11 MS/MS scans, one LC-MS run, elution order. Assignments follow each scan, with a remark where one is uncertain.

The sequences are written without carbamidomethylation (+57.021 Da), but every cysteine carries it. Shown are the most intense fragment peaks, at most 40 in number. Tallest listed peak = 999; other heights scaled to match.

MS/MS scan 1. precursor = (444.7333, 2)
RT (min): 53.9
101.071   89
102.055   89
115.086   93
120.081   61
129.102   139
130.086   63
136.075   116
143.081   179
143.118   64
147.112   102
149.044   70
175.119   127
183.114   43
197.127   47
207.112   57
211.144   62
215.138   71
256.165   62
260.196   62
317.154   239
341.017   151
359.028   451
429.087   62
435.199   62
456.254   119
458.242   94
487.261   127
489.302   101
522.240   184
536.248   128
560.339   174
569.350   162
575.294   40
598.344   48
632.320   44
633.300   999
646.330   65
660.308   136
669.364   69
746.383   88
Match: AALPTMER (fairly confident, 85%) or other (doubtful, 15%)
Peak identities: y5 633.300, y5^2+ 317.154, b2 143.081, y4 536.248, y1 175.119, a2 115.086, Imm-E 102.055, y6 746.383, b3 256.165, y3 435.199

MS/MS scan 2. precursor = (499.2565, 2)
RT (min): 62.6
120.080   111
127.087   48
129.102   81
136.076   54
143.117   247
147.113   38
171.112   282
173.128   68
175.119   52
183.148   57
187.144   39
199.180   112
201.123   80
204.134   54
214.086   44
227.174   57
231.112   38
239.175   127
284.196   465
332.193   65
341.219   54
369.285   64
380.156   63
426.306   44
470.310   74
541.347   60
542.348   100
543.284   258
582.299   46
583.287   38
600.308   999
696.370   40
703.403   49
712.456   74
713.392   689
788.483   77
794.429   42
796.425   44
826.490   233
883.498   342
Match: unknown

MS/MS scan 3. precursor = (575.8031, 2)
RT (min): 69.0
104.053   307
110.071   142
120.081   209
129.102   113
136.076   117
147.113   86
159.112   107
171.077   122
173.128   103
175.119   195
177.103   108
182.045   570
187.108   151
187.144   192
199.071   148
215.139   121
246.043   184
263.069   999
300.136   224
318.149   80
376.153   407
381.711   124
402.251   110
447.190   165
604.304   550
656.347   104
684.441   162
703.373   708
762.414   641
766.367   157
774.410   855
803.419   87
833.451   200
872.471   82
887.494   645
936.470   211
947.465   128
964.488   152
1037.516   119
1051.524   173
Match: VSMAPFNGTVK (fairly confident, 85%) or other (doubtful, 15%)
Peak identities: y7 762.414, Imm-M 104.053, b3-H2O 300.136, Imm-F 120.081, y8 833.451, y10 1051.524, y9 964.488, b2 187.108, y9-NH3 947.465, y7^2+ 381.711, y1-H2O 129.102, a2 159.112, y1 147.113, b3 318.149
Further peaks fit a co-eluting peptide: DM[+15.9949]LAVSDNLR, charge 2, m/z 575.28; its peaks: y1 175.119, b2 263.069, b3 376.153, b4 447.190, y5 604.304, y6 703.373, y7 774.410, y8 887.494

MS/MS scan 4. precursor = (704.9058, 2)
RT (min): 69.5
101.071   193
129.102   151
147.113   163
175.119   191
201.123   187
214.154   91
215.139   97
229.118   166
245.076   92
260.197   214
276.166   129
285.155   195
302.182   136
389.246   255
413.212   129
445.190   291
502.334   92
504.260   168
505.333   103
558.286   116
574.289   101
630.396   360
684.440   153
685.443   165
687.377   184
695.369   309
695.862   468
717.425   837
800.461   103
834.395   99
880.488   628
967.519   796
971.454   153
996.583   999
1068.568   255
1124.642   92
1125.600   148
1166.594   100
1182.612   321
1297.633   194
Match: VGQQPVLIQAAER (leaning, 80%) or other (doubtful, 20%)
Peak identities: y9 996.583, b3 285.155, Imm-Q 101.071, y1 175.119, y6 687.377, a2 129.102, b4 413.212, y7 800.461, y5 574.289, y10 1124.642
Further peaks fit a co-eluting peptide: LDGGTSYSGAIITR, charge 2, m/z 705.87; its peaks: b2 229.118, y2 276.166, y4 502.334, y6 630.396, y7 717.425, y8 880.488, y9 967.519, y10 1068.568, y12 1182.612, y13 1297.633

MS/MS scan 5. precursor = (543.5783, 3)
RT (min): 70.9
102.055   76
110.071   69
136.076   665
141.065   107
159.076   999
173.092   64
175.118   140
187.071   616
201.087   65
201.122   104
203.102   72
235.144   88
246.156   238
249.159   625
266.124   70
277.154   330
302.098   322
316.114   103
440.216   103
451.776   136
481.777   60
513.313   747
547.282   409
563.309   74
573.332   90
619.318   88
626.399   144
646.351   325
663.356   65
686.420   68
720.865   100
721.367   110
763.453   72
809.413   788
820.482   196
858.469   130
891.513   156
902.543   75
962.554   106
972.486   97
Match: unknown
A peptide near this m/z would explain some peaks: DADAEYAAGHIPGAIR, charge 3, m/z 542.93; its peaks: y1 175.118, b2 187.071, b3 302.098, y5 513.313, y6 626.399, y7 763.453, y8 820.482, y9 891.513, y10 962.554

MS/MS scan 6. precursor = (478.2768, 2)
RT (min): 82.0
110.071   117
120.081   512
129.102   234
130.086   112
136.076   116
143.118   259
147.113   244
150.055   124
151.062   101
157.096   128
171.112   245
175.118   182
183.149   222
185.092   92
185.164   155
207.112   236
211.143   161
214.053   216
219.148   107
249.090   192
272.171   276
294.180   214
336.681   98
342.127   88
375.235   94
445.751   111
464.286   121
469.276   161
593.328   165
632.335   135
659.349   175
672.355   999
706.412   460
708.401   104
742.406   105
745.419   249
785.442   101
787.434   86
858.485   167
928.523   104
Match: GLIPDELAK (tentative, 60%) or other (tentative, 40%)
Peak identities: y6 672.355, a2 143.118, b2 171.112, y1 147.113, y1-H2O 129.102, y1-NH3 130.086, y7 785.442, y6^2+ 336.681, internal PDE 342.127

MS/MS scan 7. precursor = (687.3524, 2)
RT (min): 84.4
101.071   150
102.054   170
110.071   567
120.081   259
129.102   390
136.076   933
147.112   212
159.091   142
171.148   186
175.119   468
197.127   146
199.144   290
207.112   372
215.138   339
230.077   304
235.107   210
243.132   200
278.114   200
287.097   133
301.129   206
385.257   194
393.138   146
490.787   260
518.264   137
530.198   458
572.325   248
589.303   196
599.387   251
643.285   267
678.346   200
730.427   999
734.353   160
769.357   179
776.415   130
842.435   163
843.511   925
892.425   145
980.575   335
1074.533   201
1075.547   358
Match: unknown
A peptide near this m/z would explain some peaks: NDYHIMTLPLR, charge 2, m/z 686.85; its peaks: y1 175.119, b2 230.077, y3 385.257, b3 393.138, b4 530.198, y5 599.387, b5 643.285, y6 730.427, y7 843.511, y8 980.575

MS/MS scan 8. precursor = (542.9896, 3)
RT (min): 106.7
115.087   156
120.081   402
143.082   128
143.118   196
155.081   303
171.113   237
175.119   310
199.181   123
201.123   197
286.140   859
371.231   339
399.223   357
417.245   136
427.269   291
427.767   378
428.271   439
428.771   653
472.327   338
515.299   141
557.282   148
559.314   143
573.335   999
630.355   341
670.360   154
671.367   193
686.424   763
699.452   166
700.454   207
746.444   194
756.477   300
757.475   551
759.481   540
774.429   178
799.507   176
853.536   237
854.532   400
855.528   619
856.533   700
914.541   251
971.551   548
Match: unknown
A peptide near this m/z would explain some peaks: IGDILGVLER, charge 2, m/z 542.82; its peaks: b2 171.113, y1 175.119, b3 286.140, b4 399.223, y3 417.245, y5 573.335, y6 686.424, y7 799.507, y9 971.551

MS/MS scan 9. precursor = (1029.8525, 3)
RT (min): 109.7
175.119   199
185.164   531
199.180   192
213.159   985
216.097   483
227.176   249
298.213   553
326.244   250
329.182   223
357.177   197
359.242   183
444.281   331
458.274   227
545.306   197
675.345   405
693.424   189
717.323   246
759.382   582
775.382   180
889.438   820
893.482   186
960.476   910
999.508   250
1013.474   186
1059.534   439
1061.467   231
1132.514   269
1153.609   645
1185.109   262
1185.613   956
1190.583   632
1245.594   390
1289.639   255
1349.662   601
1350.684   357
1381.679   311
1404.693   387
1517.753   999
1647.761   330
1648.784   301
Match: IVLPGNVYNFGPDALPAPTEESPQHPVTK (fairly confident, 90%)
Peak identities: y14 1517.753, b2 213.159, y12 1349.662, y14^2+ 759.382, a2 185.164, y20^2+ 1059.534, y12^2+ 675.345, y4 444.281, y26^2+ 1381.679, b3 326.244, b7 693.424, y8 893.482
Further peaks fit a co-eluting peptide: LIALGDADVMVAGGTESPVSR, charge 2, m/z 1029.52; its peaks: y1 175.119, b2 227.176, b3 298.213, y4 458.274, y5 545.306, y9 889.438, y10 960.476, y12 1190.583, y17 1647.761

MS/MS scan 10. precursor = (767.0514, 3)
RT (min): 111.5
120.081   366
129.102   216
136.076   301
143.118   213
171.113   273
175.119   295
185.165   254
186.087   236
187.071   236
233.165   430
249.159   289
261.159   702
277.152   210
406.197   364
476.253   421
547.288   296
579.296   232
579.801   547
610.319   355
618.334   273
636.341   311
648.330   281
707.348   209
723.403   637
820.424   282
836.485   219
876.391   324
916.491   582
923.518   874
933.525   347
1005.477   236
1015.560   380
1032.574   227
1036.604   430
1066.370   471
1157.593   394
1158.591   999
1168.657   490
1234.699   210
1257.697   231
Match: unidentified
A peptide near this m/z would explain some peaks: IYELVNALAAPMTK, charge 2, m/z 767.42; its peaks: b2 277.152, b3 406.197, y4 476.253, y5 547.288, y9 916.491, y10 1015.560

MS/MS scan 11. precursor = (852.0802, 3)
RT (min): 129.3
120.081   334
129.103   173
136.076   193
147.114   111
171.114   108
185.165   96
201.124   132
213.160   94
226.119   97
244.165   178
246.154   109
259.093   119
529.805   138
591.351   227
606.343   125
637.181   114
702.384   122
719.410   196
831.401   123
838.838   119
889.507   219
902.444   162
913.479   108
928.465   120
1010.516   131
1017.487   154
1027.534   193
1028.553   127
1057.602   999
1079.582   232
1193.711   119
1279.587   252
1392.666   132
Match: unassigned

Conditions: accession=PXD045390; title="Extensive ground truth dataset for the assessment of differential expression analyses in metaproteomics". Proteolytic enzyme: trypsin. Precursors were fragmented using HCD; instrument: Orbitrap Exploris 480.